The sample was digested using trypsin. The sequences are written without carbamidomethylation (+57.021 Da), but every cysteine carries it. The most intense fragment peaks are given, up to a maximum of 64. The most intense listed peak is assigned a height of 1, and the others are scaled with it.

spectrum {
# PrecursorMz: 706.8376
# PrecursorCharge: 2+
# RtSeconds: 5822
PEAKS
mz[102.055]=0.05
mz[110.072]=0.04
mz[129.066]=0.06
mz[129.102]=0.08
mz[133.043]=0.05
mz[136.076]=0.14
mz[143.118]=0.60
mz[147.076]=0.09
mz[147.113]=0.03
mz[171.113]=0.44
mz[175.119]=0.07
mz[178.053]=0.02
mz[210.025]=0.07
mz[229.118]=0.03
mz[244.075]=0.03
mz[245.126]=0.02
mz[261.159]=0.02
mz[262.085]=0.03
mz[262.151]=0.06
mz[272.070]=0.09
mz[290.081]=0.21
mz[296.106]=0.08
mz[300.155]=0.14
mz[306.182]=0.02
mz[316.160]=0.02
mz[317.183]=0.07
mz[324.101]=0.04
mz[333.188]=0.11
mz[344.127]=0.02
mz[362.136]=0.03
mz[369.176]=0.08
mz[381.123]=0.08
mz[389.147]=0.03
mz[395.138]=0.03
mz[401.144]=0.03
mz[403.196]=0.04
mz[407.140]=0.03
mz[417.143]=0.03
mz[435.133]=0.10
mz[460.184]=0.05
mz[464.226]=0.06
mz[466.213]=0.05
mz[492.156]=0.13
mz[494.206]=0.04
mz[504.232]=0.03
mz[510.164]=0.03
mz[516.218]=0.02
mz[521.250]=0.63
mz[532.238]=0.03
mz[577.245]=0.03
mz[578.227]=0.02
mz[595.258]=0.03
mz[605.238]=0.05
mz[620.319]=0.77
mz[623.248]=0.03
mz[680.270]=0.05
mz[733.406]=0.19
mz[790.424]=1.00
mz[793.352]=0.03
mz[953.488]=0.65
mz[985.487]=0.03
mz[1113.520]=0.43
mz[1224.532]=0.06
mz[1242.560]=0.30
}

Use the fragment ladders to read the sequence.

The precursor appears at m/z 706.8376 with charge 2+; its neutral mass is 1411.661 Da.

Series: y; read from: C-terminus; start: water plus a proton (19.018):
y1 175.119: +156.101 = R
y2 262.151: +87.032 = S
y3 333.188: +71.037 = A
y4 464.226: +131.038 = M
y5 521.250: +57.024 = G
y6 620.319: +99.069 = V
y7 733.406: +113.087 = L/I
y8 790.424: +57.018 = G
y9 953.488: +163.064 = Y
y10 1113.520: +160.032 = C(+57.02)
y11 1242.560: +129.040 = E
Gap from the last y ion to MH+: 170.11 = perhaps A + V, or G + L/I (order unknown)

b-ion ladder, read starting at the N-terminus, from a single proton (1.007):
b2 171.113: +170.106 = perhaps A + V, or G + L/I (order unknown)
b3 300.155: +129.042 = E
b4 460.184: +160.029 = C(+57.02)
b5 623.248: +163.064 = Y
b6 680.270: +57.022 = G
b7 793.352: +113.082 = L/I

Together the steps give (170.106 Da)ECYGLVGMASR, with each open stretch written as its mass. L stands for leucine or isoleucine, which have the same mass.

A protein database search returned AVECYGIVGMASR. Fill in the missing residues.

AV accounts for the 170.106 gap (calc. 170.106).
Calculated mass 1411.659 Da; observed 1411.661 Da.

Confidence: very high, 99%
Fragment matches:
102.055	immonium E
133.043	immonium C(cam)
136.076	immonium Y
143.118	a2
171.113	b2
175.119	y1
229.118	internal VE
245.126	y2-NH3
262.085	internal EC-CO
262.151	y2
272.070	internal EC-H2O
290.081	internal EC
296.106	internal CY-CO
300.155	b3
316.160	y3-NH3
324.101	internal CY
333.188	y3
381.123	internal CYG
389.147	internal VEC
460.184	b4
464.226	y4
494.206	internal CYGI
510.164	internal ECYG
521.250	y5
595.258	a5
605.238	b5-H2O
620.319	y6
623.248	b5
680.270	b6
733.406	y7
790.424	y8
793.352	b7
953.488	y9
1113.520	y10
1242.560	y11